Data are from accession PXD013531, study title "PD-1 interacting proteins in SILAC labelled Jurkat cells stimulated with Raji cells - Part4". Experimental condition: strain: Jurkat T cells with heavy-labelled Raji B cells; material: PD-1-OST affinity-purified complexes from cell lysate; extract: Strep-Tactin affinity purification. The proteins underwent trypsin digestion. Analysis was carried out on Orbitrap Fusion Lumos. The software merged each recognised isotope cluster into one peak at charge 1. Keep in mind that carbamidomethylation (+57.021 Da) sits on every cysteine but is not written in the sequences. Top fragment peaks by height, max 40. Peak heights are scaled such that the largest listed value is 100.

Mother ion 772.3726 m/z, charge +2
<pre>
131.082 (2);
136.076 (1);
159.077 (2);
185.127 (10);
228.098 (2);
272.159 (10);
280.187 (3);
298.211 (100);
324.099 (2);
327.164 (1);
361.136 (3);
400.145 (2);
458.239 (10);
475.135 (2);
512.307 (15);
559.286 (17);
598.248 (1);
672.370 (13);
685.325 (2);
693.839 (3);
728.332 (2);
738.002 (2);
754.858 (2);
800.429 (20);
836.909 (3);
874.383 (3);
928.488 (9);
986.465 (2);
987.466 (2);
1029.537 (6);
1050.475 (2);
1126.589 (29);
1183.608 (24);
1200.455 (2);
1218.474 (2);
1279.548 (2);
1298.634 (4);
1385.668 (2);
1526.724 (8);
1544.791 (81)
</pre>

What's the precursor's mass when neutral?
By the relation M = (m/z − 1.00728) × 2, M is 1542.731 Da.

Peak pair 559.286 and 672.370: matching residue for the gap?
Gap of 113.084 observed, consistent with residue mass 113.084 for leucine or isoleucine (L/I).

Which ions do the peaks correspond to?
  185.127 y1
  272.159 y2
  458.239 y3
  559.286 y4
  672.370 y5
  800.429 y6
  928.488 y7
  1029.537 y8
  1126.589 y9
  1183.608 y10
  1298.634 y11
  1385.668 y12
  159.077 b2
  361.136 b4
  228.098 b3-H2O
  400.145 b5-H2O
  598.248 b7-H2O
  131.082 a2
  327.164 int PTQ

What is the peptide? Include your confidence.
GTSDGPTQQLTWSR(+10) [99%]